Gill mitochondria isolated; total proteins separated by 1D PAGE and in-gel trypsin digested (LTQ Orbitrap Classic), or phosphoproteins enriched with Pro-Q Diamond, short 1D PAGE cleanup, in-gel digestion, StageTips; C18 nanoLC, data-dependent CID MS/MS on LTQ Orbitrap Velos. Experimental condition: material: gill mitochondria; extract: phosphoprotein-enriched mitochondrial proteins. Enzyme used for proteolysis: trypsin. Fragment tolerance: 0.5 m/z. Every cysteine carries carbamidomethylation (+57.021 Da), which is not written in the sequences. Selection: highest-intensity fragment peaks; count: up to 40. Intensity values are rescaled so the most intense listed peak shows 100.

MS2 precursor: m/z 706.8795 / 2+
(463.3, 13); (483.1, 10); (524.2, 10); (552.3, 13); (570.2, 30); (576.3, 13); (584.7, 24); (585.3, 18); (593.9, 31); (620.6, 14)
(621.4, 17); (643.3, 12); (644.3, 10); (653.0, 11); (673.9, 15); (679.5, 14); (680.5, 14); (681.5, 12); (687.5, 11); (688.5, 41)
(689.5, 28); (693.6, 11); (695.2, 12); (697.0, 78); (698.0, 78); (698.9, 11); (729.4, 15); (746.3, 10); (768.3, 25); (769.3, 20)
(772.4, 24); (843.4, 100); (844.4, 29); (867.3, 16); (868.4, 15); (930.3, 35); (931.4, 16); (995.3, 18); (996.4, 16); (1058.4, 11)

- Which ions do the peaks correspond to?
  843.4 [y7], 698.0 [precursor-H2O++], 930.3 [y8], 593.9 [y10++], 570.2 [b5], 844.4 [y7 13C], 931.4 [y8 13C], 463.3 [y4], 552.3 [b5-H2O], 1058.4 [y9], 746.3 [y6 or b7-H2O], 483.1 [b4]

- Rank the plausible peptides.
  1. ILQQSPPWTQSK [0.99]

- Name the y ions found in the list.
  y4, y7, y8, y9 and y10.

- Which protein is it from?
  Calponin-homology (CH) domain-containing protein (A0A8W8J4N6), residues 156 to 167 (not unique: other genes encoding it, 3).

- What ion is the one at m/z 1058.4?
  At m/z 1058.4 the ion is y9, which denotes the last 9 residues (QSPPWTQSK), charge 1+.